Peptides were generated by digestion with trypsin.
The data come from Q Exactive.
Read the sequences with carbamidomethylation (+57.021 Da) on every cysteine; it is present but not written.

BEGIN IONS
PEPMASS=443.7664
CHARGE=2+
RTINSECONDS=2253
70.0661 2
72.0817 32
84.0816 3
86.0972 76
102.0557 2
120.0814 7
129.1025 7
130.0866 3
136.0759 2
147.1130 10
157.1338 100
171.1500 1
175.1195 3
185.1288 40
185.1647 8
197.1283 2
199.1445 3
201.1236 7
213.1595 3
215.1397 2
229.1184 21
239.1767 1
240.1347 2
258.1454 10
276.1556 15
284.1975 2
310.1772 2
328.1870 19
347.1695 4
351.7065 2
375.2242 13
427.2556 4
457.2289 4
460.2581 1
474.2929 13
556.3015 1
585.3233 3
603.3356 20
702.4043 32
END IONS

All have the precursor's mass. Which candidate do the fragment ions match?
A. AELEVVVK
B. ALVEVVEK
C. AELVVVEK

Answer B: ALVEVVEK. Matched b and y ions: 1 for A, 9 for B and 4 for C.

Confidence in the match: confident
Matched peaks:
m/z 157.1338: a(2)
m/z 86.0972: immonium L/I
m/z 185.1288: b(2)
m/z 72.0817: immonium V
m/z 702.4043: y(6)
m/z 229.1184: int(VE)
m/z 603.3356: y(5)
m/z 328.1870: int(VEV)
m/z 276.1556: y(2)
m/z 375.2242: y(3)
m/z 474.2929: y(4)
m/z 147.1130: y(1)
m/z 258.1454: y(2)-H2O
m/z 185.1647: int(LV-CO)
m/z 201.1236: int(VE-CO)
m/z 129.1025: y(1)-H2O
m/z 457.2289: int(EVVE)
m/z 427.2556: int(VEVV)
m/z 84.0816: immonium K-NH3
m/z 213.1595: int(LV)
m/z 585.3233: y(5)-H2O
m/z 130.0866: y(1)-NH3
m/z 199.1445: int(VV)
m/z 351.7065: y(6)^2+
m/z 284.1975: b(3)
m/z 102.0557: immonium E
m/z 310.1772: int(VEV-H2O)
m/z 171.1500: int(VV-CO)